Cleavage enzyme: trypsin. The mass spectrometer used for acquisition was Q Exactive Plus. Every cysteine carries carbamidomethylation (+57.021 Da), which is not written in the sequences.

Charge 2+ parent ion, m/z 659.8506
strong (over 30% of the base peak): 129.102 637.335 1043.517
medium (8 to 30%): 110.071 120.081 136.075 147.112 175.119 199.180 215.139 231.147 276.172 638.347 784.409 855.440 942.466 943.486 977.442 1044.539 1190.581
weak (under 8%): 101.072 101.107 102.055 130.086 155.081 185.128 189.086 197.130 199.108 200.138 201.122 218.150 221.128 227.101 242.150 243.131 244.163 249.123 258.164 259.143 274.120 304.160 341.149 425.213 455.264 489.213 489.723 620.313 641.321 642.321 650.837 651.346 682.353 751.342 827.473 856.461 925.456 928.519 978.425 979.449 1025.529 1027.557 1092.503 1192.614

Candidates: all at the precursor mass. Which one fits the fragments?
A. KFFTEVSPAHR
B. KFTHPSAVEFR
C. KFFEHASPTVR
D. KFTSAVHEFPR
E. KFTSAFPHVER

Select E (KFTSAFPHVER). Number of matched b and y ions: 4 for A, 5 for B, 4 for C, 7 for D and 10 for E.

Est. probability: 99%
Identified fragments: a1 101.11, imm. E 102.06, imm. H 110.07, imm. F 120.08, y1 175.12, int. TS 189.09, int. FT-CO 221.13, int. FT 249.12, b2-H2O 258.16, b2-NH3 259.14, b2 276.17, y2 304.16, y5-NH3 620.31, y5 637.34, precursor-H2O^2 650.84, precursor-NH3^2 651.35, b6 682.35, y6 784.41, y7 855.44, y8-NH3 925.46, y8 942.47, y9-H2O 1025.53, y9 1043.52, y10 1190.58